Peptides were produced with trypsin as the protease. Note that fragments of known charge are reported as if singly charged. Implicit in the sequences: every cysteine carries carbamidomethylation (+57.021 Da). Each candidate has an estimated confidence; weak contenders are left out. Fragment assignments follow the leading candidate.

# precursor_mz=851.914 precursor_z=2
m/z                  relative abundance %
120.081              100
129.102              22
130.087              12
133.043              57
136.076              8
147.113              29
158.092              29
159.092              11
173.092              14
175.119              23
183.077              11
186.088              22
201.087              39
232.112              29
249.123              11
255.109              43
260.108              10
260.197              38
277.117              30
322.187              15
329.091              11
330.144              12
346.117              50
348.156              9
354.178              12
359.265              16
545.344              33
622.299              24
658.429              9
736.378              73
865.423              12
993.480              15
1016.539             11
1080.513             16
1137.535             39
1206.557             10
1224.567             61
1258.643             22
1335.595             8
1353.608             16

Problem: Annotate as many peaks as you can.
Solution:
y1	147.113
y2	260.197
y3	359.265
y4	545.344
y5	658.429
y8	1016.539
y10	1258.643
b2	186.088
b3	346.117
y1-H2O	129.102
y1-NH3	130.087
b3-NH3	329.091
a2	158.092
C(cam) immonium	133.043
W immonium	159.092

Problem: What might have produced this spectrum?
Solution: NACVNQNDEIWVLK
P(correct): 99%

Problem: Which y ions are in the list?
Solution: y1, y2, y3, y4, y5, y8 and y10.

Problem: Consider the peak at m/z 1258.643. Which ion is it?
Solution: Identity of m/z 1258.643: y10 - the last 10 residues (NQNDEIWVLK), charge 1+.

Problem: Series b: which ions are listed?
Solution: b2 and b3.